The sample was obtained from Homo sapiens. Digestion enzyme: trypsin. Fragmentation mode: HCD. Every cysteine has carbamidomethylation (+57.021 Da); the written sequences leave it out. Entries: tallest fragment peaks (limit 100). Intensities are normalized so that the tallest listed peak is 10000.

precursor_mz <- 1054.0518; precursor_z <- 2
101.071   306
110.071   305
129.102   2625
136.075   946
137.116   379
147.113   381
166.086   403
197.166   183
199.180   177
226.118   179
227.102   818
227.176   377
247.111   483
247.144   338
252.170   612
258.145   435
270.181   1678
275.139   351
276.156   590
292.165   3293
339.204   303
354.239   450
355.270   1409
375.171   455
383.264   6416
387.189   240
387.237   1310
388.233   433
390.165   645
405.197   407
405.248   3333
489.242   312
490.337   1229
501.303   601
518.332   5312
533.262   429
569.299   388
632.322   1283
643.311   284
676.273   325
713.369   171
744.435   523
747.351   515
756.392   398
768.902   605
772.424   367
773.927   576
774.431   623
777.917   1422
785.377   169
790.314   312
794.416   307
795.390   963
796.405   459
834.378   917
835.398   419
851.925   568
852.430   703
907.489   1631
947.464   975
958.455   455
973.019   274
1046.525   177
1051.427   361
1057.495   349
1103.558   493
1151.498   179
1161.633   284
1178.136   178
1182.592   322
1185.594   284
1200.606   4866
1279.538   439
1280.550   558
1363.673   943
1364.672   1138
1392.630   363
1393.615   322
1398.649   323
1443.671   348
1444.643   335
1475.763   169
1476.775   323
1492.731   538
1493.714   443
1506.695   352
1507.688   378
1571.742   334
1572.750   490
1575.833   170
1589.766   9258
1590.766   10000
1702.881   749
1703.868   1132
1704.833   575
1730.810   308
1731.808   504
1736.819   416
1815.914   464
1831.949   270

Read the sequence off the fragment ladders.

A neutral mass of 2106.089 Da follows from the precursor at m/z 1054.0518 with charge 2+.

For the y series, read from the C-terminus and start from water plus a proton (19.018):
y1 147.113: +128.095 = K
y2 276.156: +129.043 = E
y3 405.197: +129.041 = E
y4 533.262: +128.065 = Q
y5 632.322: +99.060 = V
y6 747.351: +115.029 = D
y7 834.378: +87.027 = S
y8 947.464: +113.086 = L/I
y9 1046.525: +99.061 = V
y10 1103.558: +57.033 = G
y11 1200.606: +97.048 = P
y12 1363.673: +163.067 = Y
y13 1492.731: +129.058 = E
y14 1589.766: +97.035 = P
How far from the last y ion to MH+? 517.33 = an unassigned stretch

The b-ion series, read from the N-terminus, with a start of 1.007 (one proton):
b2 292.165: +291.158 = a gap that fits K + Y (order open)
b3 405.248: +113.083 = L/I
b4 518.332: +113.084 = L/I
b6 744.435: +226.103 = a gap that fits E + P (order open)
b7 907.489: +163.054 = Y
b(n) 1475.763: +568.274 = an unassigned stretch
b(n) 1702.881: +227.118 = a gap that fits L/I + N, or Q + V (order open)
Last b ion to whole peptide (MH+, less water): 386.20 = an unassigned stretch

These steps get as far as [291.158]LLPEYPGVLSDVQEEK, leaving the gaps open. L stands for leucine or isoleucine, which have the same mass.

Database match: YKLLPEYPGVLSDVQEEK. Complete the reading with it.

The gap of 291.158 is YK, calculated 291.158.
Its calculated mass is 2106.088 Da, and the precursor gives 2106.089.

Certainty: confident
Assignments: y1 147.11, y2 276.16, y3 405.20, y4 533.26, y5 632.32, y6 747.35, y7 834.38, y8 947.46, y9 1046.53, y10 1103.56, y11 1200.61, y12 1363.67, y13 1492.73, y14 1589.77, y14++ 795.39, y15++ 851.93, y16 1815.91, b2 292.17, b3 405.25, b4 518.33, b6 744.44, b7 907.49, b13 1475.76, b15 1702.88, b16 1831.95, y1-H2O 129.10, y2-H2O 258.15, y3-H2O 387.19, y11-H2O 1182.59, y14-H2O 1571.74, y14-NH3 1572.75, b2-NH3 275.14, b3-H2O 387.24, b4-NH3 501.30, a4 490.34, LL-CO internal 199.18, PE internal 227.10, LL internal 227.18, GVL internal 270.18, KLL internal 355.27, PEY internal 390.17, PEYPGV internal 643.31, Imm-Q 101.07, Imm-Y 136.08, y15++ isotope 852.43, y12 isotope 1364.67, y14 isotope 1590.77
Likely interfering peptide: VM[Oxidation]QPQILEVNFNPDCER, 2+, precursor 1052.99. Ions: b2 247.11, b3 375.17, y5 676.27, y6 790.31, y8 1051.43, y10 1279.54, y14 1730.81